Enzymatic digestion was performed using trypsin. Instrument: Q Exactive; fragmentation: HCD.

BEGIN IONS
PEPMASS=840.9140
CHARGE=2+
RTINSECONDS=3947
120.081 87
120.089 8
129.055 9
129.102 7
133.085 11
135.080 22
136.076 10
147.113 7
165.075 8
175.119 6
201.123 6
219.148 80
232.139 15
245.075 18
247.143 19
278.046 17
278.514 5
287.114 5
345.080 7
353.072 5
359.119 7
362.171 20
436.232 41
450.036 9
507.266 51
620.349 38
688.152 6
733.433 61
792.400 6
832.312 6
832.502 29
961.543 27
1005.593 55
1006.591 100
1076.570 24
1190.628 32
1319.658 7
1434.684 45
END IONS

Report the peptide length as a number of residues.
Peptide length = 15 residues.

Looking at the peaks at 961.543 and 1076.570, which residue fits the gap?
The step is 115.027; aspartate (D) has residue mass 115.027 and matches it.

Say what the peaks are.
- y1+ +R, 175.119
- y2+ +G, 232.139
- y4+ +GF, 436.232
- y5+ +A, 507.266
- y6+ +L, 620.349
- y7+ +L, 733.433
- y8+ +V, 832.502
- y9+ +E, 961.543
- y10+ +D, 1076.570
- y12+ +EN, 1319.658
- y13+ +D, 1434.684
- b2+ +FV, 247.143
- b3+ +D, 362.171
- a2+, 219.148
- int. DE, 245.075
- int. DEN, 359.119
- imm. F, 120.081

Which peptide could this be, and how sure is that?
FVDENDEVLLAGFGR
How sure: 0.99
Lower-ranked matches: none found

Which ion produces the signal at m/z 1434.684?
The ion observed at m/z 1434.684 is y13+. It represents the last 13 residues (DENDEVLLAGFGR), charge 1+.

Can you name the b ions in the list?
b2 and b3.

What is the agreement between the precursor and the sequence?
The calculated value is m/z 840.9150, and the resulting error is -1.2 ppm.